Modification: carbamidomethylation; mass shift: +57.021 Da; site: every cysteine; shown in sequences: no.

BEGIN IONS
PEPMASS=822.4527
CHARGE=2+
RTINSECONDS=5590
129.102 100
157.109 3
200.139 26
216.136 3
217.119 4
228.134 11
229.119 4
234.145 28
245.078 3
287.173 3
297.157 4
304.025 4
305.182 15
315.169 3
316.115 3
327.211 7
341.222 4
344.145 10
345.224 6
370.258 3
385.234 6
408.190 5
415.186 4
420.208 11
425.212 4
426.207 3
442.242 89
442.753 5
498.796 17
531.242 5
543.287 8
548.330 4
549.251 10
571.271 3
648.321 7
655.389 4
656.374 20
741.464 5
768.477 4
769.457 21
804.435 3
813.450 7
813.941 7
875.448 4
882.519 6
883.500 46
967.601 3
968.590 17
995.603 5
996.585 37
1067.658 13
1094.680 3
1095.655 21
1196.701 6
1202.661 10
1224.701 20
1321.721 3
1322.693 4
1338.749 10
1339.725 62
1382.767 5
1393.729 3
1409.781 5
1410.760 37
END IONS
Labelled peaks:
- b4, 442.242
- b12, 1339.725
- b8, 883.500
- b13, 1410.760
- b9, 996.585
- y2, 234.145
- int. AK, 200.139
- b7, 769.457
- b10, 1095.655
- b11, 1224.701
- b6, 656.374
- b9++, 498.796
- a9, 968.590
- y3, 305.182
- a10, 1067.658
- int. IN, 228.134
- y4, 420.208
- y11, 1202.661
- y5, 549.251
- int. VED, 344.145
- b5, 543.287
- b3, 327.211
- prec-H2O++, 813.450
- prec-NH3++, 813.941
- y6, 648.321
- b7++, 385.234
- a11, 1196.701
- a7, 741.464
- a13, 1382.767
- y5-H2O, 531.242
- b12-NH3, 1322.693
- b10++, 548.330
- b4-NH3, 425.212
- y2-NH3, 217.119
- y8, 875.448
- int. VEDA, 415.186
- int. IIN, 341.222
- int. VE, 229.119
- y2-H2O, 216.136
- int. EDA, 316.115
- b12-H2O, 1321.721
- y3-H2O, 287.173
- b13-NH3, 1393.729
- int. DAK, 315.169
- int. ED, 245.078
Peptide call: RVAN[+0.9840]TIINIVEDAKS, 99%
PTMs: deamidation on N4
Calculated monoisotopic mass: 1642.8890 Da
Error: +1.1 ppm
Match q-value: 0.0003

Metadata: This sample is of Helicobacter cinaedi CCUG 18818 = ATCC BAA-847 origin. Conditions of this sample: strain: ATCC BAA-847. Digestion of the proteins employed trypsin. These spectra were measured on Q Exactive HF.